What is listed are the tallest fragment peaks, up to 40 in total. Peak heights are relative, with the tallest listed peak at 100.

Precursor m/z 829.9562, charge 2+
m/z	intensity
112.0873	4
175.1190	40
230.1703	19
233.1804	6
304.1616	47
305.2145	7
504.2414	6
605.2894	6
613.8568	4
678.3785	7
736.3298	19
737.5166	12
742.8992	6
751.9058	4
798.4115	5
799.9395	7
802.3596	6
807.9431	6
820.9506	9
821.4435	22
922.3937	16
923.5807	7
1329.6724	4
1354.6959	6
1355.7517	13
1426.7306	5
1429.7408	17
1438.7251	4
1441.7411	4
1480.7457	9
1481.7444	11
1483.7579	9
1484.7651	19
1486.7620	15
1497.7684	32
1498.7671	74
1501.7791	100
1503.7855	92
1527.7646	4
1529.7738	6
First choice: [TMTpro]-K[TMTpro]GEMTAEER
ID confidence: 99%
PTMs: a TMTpro tag on the N-terminus and a TMTpro tag on K1
Formula: C57[13C]14H121N15[15N]4O23S
Calculated mass: 1657.8955 Da
Mass error: +1.4 ppm
Share of listed intensity explained: 32%
Bond coverage: 7 of 8
Protein's organism: Homo sapiens
Fragment ions:
m/z 112.0873: R-17 immonium
m/z 175.1190: y1
m/z 304.1616: y2
m/z 305.2145: whole tag
m/z 504.2414: y4
m/z 605.2894: y5
m/z 613.8568: b6(2+)
m/z 678.3785: b7(2+)
m/z 736.3298: y6
m/z 737.5166: b1
m/z 742.8992: b8(2+)
m/z 820.9506: precursor-18(2+)
m/z 821.4435: precursor-17(2+)
m/z 922.3937: y8
m/z 923.5807: b3
m/z 1355.7517: b7

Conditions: Conditions of this sample: organism: Homo sapiens; influenza A virus; strain: A549; material: cells; fraction: F13. Proteolysis: trypsin. Fragmentation mode: HCD.